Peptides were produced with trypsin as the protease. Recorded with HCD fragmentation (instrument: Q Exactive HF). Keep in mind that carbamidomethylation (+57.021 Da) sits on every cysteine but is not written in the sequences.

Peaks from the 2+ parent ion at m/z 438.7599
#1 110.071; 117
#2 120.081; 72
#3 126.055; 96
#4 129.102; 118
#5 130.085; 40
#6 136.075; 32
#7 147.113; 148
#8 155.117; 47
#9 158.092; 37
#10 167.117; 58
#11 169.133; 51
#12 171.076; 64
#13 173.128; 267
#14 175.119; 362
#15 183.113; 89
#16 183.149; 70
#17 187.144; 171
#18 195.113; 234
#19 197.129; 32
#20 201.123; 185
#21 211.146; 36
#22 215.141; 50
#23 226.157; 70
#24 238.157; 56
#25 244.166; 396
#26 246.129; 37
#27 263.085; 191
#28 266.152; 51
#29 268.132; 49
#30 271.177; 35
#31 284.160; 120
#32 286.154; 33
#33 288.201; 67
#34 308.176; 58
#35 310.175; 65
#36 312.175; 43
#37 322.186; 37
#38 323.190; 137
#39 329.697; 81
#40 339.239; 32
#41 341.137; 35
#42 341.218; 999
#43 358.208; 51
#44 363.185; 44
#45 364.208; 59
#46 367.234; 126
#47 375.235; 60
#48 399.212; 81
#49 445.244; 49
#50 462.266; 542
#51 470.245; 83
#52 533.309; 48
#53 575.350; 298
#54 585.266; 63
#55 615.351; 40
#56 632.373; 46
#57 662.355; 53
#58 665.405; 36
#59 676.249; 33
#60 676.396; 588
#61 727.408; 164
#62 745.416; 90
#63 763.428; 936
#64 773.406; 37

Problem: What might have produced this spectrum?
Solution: ISTISSIR
Confidence: firm
Also possible: none

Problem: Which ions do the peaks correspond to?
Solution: 763.428 y_7, 676.396 y_6, 462.266 y_4, 175.119 y_1, 575.350 y_5, 173.128 a_2, 201.123 b_2, 284.160 b_3-H2O, 745.416 y_7-H2O, 183.113 b_2-H2O, 329.697 y_6-H2O 2+, 288.201 y_2, 375.235 y_3, 358.208 y_3-NH3, 445.244 y_4-NH3, 158.092 y_1-NH3, 271.177 y_2-NH3

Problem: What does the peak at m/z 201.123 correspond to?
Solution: The signal at m/z 201.123 corresponds to b_2, namely the first 2 residues (IS), charge 1+.

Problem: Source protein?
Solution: Desmoplakin (DSP, E1BKT9), residues 2611 to 2618.